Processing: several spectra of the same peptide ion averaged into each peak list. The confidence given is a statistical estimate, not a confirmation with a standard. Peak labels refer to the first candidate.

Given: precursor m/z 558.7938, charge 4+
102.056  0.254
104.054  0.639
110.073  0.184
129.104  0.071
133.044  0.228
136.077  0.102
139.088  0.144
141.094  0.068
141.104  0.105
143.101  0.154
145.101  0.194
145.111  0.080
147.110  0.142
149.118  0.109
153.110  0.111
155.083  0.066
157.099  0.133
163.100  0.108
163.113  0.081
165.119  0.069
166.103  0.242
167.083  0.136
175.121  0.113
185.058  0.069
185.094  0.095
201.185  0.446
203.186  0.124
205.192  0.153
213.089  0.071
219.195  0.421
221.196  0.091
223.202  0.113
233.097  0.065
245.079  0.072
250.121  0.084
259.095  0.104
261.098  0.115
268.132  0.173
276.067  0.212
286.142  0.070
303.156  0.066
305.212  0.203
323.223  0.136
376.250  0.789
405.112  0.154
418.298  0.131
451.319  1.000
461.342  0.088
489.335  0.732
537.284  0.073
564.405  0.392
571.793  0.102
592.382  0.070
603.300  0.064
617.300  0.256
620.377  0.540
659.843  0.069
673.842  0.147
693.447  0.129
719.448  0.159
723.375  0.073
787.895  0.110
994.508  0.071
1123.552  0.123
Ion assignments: 451.319 [y1] | 564.405 [y2] | 693.447 [y3] | 376.250 [b1] | 489.335 [b2] | 620.377 [b3] | 719.448 [b4] | 994.508 [b6] | 1123.552 [b7] | 461.342 [a2] | 592.382 [a3] | 157.099 [int PS-CO] | 167.083 [int PS-H2O] | 185.094 [int PS] | 233.097 [int TM] | 245.079 [int DE] | 268.132 [int PST-H2O] | 276.067 [int C(cam)D] | 286.142 [int PST] | 405.112 [int C(cam)DE] | 102.056 [imm E] | 104.054 [imm M] | 133.044 [imm C(cam)] | 305.212 [cleaved tag]
Peptide candidates:
* (itraq8)-AIMVC(cam)DEPSTMELK(itraq8) | 0.99
PTMs: an iTRAQ 8-plex tag on the N-terminus, carbamidomethylation on C5 and an iTRAQ 8-plex tag on K14
Chemical formula: C81[13C]14H162N22[15N]2O30S3
Calculated monoisotopic mass: 2231.1461 Da
Bond coverage: 9 of 13
Protein's organism: Escherichia coli
Residues the ladder does not order: C5-D6, P8-M11

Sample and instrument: Derived from Escherichia coli. Dissociation method: HCD.